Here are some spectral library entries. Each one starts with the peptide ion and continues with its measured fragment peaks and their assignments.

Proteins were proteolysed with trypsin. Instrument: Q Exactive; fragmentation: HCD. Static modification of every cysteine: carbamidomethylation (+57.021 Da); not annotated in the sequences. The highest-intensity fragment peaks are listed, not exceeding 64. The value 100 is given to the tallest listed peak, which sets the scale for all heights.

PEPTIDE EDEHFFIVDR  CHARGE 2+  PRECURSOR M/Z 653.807
101.07	2	?
102.06	12	a1
103.05	6	?
110.07	100	Imm-H
116.07	6	?
117.07	4	?
120.08	70	Imm-F
129.10	17	?
130.06	4	?
130.09	12	?
136.08	9	?
144.08	4	?
145.06	5	?
147.11	13	?
156.08	3	?
158.09	9	y1-NH3
159.09	7	?
159.11	6	?
162.09	12	?
171.08	4	?
175.12	59	y1
183.15	5	?
187.11	2	?
187.14	4	?
199.07	6	?
207.11	75	?
215.14	4	?
217.08	5	a2
221.10	11	?
227.07	6	b2-H2O
235.11	12	?
245.08	5	b2
249.10	10	EH-H2O internal
257.14	7	HF-CO internal
260.20	4	?
261.16	3	FI internal
267.11	14	EH internal
267.15	4	FF-CO internal
273.12	7	y2-NH3
285.13	8	HF internal
290.14	5	y2
292.13	5	?
295.14	5	FF internal
361.24	5	?
389.22	11	y3
396.16	4	?
465.17	13	?
483.18	7	a4
486.29	5	?
493.17	13	b4-H2O
502.30	16	y4
508.31	5	?
511.18	9	b4
612.24	4	?
630.25	6	a5
640.24	4	b5-H2O
649.37	51	y5
658.24	5	b5
782.41	5	?
796.43	57	y6
926.46	8	?
933.49	7	y7
1052.51	5	?
1070.51	12	?
Certainty: near certain